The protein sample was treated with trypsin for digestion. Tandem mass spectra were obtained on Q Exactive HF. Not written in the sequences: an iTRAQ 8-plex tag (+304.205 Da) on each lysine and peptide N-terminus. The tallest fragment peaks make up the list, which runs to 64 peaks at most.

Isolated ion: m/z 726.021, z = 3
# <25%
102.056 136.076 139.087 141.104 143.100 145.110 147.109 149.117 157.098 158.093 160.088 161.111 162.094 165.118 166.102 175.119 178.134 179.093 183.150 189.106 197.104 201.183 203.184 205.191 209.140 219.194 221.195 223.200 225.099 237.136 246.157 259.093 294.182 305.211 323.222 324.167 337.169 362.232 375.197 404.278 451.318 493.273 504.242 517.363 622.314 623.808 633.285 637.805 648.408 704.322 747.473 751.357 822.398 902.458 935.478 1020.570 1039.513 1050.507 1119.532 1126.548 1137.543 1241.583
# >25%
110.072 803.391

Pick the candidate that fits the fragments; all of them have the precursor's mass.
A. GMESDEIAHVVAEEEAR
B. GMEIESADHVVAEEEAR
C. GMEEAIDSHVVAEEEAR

The answer is C.

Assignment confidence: very strong
Ions assigned: 102.056 is E immonium, 110.072 is H immonium, 158.093 is y1-NH3, 175.119 is y1, 197.104 is internal SH-CO, 209.140 is internal HV-CO, 225.099 is internal SH, 237.136 is internal HV, 246.157 is y2, 259.093 is internal EE, 305.211 is cleaved tag, 324.167 is internal SHV, 362.232 is b1, 375.197 is y3, 493.273 is b2, 504.242 is y4, 622.314 is b3, 633.285 is y5, 637.805 is b9^2, 704.322 is y6, 751.357 is b4, 803.391 is y7, 822.398 is b5, 902.458 is y8, 935.478 is b6, 1039.513 is y9, 1050.507 is b7, 1119.532 is b8-H2O, 1126.548 is y10, 1137.543 is b8, 1241.583 is y11